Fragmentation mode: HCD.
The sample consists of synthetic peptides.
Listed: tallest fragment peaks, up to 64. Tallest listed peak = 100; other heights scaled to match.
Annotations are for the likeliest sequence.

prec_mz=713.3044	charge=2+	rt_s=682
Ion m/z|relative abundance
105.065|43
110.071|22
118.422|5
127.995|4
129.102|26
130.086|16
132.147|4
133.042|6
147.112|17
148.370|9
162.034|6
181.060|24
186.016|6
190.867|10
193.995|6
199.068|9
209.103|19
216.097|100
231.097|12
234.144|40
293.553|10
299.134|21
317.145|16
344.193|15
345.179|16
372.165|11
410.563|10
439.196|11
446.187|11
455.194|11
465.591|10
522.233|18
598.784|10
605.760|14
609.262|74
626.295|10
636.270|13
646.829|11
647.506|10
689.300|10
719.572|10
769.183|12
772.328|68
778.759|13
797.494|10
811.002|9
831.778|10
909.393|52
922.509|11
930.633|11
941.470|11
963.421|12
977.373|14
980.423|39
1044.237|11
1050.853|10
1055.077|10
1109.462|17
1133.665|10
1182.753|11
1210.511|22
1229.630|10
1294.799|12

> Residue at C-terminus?
K, that is, lysine.

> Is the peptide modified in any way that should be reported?
Yes - carbamidomethylation on C9.

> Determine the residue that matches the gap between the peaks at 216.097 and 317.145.
Subtraction gives 101.048, which matches the residue mass of threonine (T) (101.048).

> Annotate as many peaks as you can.
147.112 is y1 +K; 234.144 is y2 +S; 522.233 is y4 +C(cam)Q; 609.262 is y5 +S; 772.328 is y6 +Y; 909.393 is y7 +H; 455.194 is y7++; 980.423 is y8 +A; 1109.462 is y9 +E; 1210.511 is y10 +T; 605.760 is y10++; 216.097 is b2 +SQ; 317.145 is b3 +T; 446.187 is b4 +E; 129.102 is y1-H2O; 130.086 is y1-NH3; 344.193 is y3-H2O; 345.179 is y3-NH3; 199.068 is b2-NH3; 299.134 is b3-H2O; 636.270 is b6-H2O; 209.103 is AH internal; 231.097 is TE internal; 372.165 is AHY internal; 439.196 is TEAH internal; 110.071 is H immonium; 133.042 is C(cam) immonium

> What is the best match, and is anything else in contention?
SQTEAHYSC(cam)QSK (0.99)

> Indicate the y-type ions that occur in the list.
y1, y2, y4, y5, y6, y7, y8, y9 and y10.